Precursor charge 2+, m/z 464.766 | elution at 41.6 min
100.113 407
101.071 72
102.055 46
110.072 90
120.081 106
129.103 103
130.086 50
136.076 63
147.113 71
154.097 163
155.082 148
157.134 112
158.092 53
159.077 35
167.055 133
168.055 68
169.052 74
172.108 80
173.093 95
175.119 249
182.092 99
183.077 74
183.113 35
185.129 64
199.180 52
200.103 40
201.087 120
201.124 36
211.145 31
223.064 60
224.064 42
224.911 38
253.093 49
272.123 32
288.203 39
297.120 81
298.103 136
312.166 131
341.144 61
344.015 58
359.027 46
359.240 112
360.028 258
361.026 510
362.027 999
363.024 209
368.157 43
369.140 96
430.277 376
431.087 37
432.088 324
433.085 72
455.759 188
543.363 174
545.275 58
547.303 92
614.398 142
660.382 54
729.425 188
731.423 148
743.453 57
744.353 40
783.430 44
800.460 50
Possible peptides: {"QADALAALR": "very strong"}
Modified residues: none | Theoretical neutral mass: 927.5138 Da | Explained intensity: 30% | Bond coverage: 8 of 8 | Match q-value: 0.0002 | From protein: PLAT domain-containing protein (CHLRE_03g166800v5, A0A2K3DWS6) | Species: Chlamydomonas reinhardtii | Observed mass: 927.517 Da
Assignments: a1 101.07, y1-NH3 158.09, a2 172.11, y1 175.12, b2-H2O 182.09, b2-NH3 183.08, b2 200.10, y2 288.20, b3-H2O 297.12, b3-NH3 298.10, y3 359.24, b4-H2O 368.16, b4-NH3 369.14, y4 430.28, parent-H2O^2+ 455.76, y5 543.36, y6 614.40, y7 729.43, y8-NH3 783.43, y8 800.46

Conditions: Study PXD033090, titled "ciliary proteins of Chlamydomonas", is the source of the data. Organism of origin: Chlamydomonas reinhardtii. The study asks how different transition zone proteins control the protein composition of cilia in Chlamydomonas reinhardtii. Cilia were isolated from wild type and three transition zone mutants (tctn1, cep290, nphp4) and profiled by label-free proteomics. Recorded for this sample: strain: 21gr (CC-1690, mt+); genotype: wild type; material: cilia. Proteolytic enzyme: trypsin. Mass spectrometer: Q Exactive HF. Fragmentation method: HCD.